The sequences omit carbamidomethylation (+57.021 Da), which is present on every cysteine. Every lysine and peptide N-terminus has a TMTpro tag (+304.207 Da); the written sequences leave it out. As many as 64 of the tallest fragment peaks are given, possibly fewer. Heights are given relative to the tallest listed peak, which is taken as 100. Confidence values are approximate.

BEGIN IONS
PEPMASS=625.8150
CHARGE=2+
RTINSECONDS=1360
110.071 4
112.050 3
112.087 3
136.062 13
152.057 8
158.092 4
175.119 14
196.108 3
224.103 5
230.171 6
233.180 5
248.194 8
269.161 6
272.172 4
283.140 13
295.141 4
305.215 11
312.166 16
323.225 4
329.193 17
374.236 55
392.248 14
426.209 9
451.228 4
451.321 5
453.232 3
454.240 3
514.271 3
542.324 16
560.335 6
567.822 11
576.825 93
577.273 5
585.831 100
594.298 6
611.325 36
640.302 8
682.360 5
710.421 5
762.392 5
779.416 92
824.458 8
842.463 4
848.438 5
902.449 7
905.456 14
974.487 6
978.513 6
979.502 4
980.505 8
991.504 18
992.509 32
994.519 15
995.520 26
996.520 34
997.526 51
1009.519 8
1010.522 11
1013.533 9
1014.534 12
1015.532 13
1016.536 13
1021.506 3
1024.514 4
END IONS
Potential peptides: {"S(ph)PAPANPGR": "99%"}
Chemical formula: C44[13C]7H85N14[15N]2O18P; Backbone bonds with an ion: 6 of 8; Organism: Homo sapiens; Neutral mass: 1249.615 Da; Peptide ends: one end was not made by the enzyme; Order taken from the database: A5-N6, P7-G8
Assigned peaks: 112.087: immonium R-NH3 | 158.092: y1-NH3 | 175.119: y1 | 283.140: PAN internal | 305.215: whole tag | 312.166: y3-NH3 | 329.193: y3 | 426.209: y4-NH3 | 451.228: PAPAN internal | 514.271: y5 | 542.324: b3-H3PO4 | 576.825: precursor-H3PO4++ | 594.298: y6-NH3 | 611.325: y6 | 640.302: b3 | 682.360: y7 | 710.421: b5-H3PO4 | 762.392: y8-NH3 | 779.416: y8 | 824.458: b6-H3PO4

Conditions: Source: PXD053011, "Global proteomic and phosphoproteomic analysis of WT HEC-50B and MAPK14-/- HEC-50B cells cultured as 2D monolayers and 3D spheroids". The sample was obtained from Homo sapiens. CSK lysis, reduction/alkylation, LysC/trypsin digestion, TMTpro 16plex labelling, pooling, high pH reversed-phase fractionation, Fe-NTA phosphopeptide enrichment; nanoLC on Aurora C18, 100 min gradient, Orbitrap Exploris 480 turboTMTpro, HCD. The sample: strain: HEC-50B; material: cells; time: 12 days culture; extract: phosphopeptides (Fe-NTA enrichment); mixed conditions: wild type and MAPK14 knockout, 2D monolayer and 3D spheroid; fraction: 4. Protein cleavage by trypsin. These are HCD spectra acquired on Orbitrap Exploris 480.